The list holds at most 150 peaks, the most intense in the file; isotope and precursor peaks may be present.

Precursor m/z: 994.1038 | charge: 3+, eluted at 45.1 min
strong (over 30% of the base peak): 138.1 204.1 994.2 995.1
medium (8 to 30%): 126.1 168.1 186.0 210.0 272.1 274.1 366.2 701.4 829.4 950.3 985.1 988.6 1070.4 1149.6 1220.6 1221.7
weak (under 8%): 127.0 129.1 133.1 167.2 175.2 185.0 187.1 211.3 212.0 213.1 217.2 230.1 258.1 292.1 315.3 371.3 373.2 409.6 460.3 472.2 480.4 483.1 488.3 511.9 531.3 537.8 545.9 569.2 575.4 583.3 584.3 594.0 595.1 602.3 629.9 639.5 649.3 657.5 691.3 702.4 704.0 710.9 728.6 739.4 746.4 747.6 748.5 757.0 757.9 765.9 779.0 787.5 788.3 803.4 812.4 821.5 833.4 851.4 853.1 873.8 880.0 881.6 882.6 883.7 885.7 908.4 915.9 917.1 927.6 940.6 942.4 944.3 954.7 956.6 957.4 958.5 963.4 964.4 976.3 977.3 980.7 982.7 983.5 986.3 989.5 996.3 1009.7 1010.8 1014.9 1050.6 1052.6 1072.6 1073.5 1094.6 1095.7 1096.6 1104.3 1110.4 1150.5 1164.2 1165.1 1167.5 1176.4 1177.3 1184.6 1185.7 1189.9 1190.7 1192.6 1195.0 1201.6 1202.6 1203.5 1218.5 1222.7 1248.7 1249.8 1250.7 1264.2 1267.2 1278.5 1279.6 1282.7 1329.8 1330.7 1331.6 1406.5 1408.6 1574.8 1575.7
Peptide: C(cam)PPGAHAC(cam)GPC(cam)LQPFQEDQ(deam)QGLC(cam)VPR (low) or C(cam)PPGAHAC(cam)GPC(cam)LQPFQ(deam)EDQQGLC(cam)VPR (low)
Too few site-determining ions to place the modification firmly.
Protein: Neural proliferation differentiation and control protein 1 (NPDC1, Q9NQX5)
Position in protein: 56-81
Organism: Homo sapiens
Precursor neutral mass: 2979.290 Da
Fragment ions (best match): 175.2: y1; 272.1: y2; 371.3: y3; 186.0: y3(2+); 531.3: y4; 701.4: y6; 829.4: y7; 958.5: y8; 1073.5: y9; 1202.6: y10; 1330.7: y11; 1574.8: y13; 988.6: y16(2+); 258.1: b2; 483.1: b5; 691.3: b7; 851.4: b8; 583.3: b11(2+); 1278.5: b12; 1406.5: b13; 704.0: b13(2+); 954.7: b17(2+); 133.1: a1; 230.1: a2; 702.4: y6 M+1; 1203.5: y10 M+1; 1331.6: y11 M+1; 1575.7: y13 M+1

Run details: Taxon: Homo sapiens. The sample: material: cerebrospinal fluid; clinical group: non-pregnant. The proteins were cleaved with trypsin. These are HCD spectra acquired on Orbitrap Fusion Lumos. The fragment scans are low resolution (about ±0.5 m/z).